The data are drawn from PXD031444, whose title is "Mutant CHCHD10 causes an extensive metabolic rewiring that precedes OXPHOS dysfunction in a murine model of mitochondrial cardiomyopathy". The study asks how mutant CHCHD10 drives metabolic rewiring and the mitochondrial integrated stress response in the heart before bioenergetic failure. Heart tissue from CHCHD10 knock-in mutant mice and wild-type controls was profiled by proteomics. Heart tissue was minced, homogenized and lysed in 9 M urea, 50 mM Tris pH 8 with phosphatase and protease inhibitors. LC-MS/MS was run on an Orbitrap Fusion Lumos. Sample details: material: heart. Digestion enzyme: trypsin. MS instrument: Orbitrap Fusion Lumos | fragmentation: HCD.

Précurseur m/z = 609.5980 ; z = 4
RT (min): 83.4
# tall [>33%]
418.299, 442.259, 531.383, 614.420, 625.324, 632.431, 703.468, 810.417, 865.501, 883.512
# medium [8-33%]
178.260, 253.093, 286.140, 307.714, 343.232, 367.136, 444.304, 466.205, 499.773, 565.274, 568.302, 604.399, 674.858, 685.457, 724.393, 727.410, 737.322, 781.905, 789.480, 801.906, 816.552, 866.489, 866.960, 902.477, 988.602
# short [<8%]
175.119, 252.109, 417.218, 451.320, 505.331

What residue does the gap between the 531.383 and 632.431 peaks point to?
The difference is 101.048, which corresponds to threonine (T), residue mass 101.048.

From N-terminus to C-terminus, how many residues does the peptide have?
20 residues.

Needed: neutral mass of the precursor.
It comes to 2434.363 Da, via (m/z − 1.00728) × 4.

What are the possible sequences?
1) [TMTpro]-LITAIGDVVNHDPAVGDRLR (confidence 99%)

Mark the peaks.
y8++ (442.259) | b4+ (703.468) | y8+ (883.512) | y15++ (810.417) | b1+ (418.299) | b3+ (632.431) | b2+ (531.383) | b3-H2O+ (614.420) | y8-H2O+ (865.501) | y11++ (625.324) | y12++ (674.858) | b7+ (988.602) | y13++ (724.393) | y8-NH3+ (866.489) | b4-H2O+ (685.457) | internal-NHD (367.136) | y3+ (444.304) | internal-VNHD (466.205) | y15-NH3++ (801.906) | y10++ (568.302) | y14++ (781.905) | y16++ (866.960) | internal-HD (253.093) | b5+ (816.552) | y9++ (499.773) | internal-IGD (286.140) | y17++ (902.477) | y1+ (175.119) | internal-NH (252.109) | y11+++ (417.218)

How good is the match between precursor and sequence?
The calculated m/z is 609.5977, so the error is +0.5 ppm.

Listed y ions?
y1, y3, y8, y9, y10, y11, y12, y13, y14, y15, y16 and y17.